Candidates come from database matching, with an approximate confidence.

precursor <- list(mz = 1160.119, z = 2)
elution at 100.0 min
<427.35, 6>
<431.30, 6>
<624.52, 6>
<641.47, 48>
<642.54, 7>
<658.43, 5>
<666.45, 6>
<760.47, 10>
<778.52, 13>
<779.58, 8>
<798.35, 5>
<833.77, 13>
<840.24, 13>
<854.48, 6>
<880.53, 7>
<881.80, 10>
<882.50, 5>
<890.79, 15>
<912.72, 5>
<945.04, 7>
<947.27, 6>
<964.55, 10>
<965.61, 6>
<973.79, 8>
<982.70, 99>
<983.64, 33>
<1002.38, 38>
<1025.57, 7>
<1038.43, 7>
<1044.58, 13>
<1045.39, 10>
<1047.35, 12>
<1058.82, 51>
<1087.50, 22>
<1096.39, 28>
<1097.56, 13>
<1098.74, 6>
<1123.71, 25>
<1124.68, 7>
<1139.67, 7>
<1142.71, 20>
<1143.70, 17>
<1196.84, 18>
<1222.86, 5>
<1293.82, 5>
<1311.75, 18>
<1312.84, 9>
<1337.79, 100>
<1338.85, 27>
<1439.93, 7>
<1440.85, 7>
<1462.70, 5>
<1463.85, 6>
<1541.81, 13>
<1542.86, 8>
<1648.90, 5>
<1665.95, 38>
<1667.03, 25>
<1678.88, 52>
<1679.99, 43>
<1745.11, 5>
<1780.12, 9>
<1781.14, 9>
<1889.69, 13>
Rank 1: ILEAINPEKDVDGFHPINIGK, probability 99%
Monoisotopic mass: 2318.2270 Da
Bonds covered: 14 of 20
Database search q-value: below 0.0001
Protein match: Bifunctional protein FolD (folD, A6QFS2)
Protein positions: 109-129
Taxon: Staphylococcus aureus
Peak assignments:
431.30: y_4
641.47: y_6
778.52: y_7
1196.84: y_11
1311.75: y_12
1439.93: y_13
1665.95: y_15
833.77: y_15^2+
1780.12: y_16
890.79: y_16^2+
947.27: y_17^2+
1047.35: y_19^2+
427.35: b_4
880.53: b_8
1123.71: b_10
1222.86: b_11
1337.79: b_12
1541.81: b_14
1678.88: b_15
840.24: b_15^2+
945.04: b_17^2+
1002.38: b_18^2+
1058.82: b_19^2+
624.52: y_6-17
760.47: y_7-18
964.55: y_9-18
1293.82: y_12-18
1648.90: y_15-17
982.70: y_9 or y_18^2+
642.54: y_6 isotope
779.58: y_7 isotope
1124.68: b_10 isotope
1312.84: y_12 isotope
1338.85: b_12 isotope
1440.85: y_13 isotope
1542.86: b_14 isotope
1667.03: y_15 isotope
1679.99: b_15 isotope
1781.14: y_16 isotope

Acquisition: The analysed material came from Staphylococcus aureus subsp. aureus str. Newman. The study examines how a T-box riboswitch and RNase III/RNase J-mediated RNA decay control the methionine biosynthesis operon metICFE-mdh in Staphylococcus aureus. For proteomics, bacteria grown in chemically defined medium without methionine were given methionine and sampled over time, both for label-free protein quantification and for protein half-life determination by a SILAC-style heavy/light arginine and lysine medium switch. The enzyme used for digestion was trypsin. Tandem mass spectra were obtained by CID. MS2 resolution: low (0.5 m/z tolerance).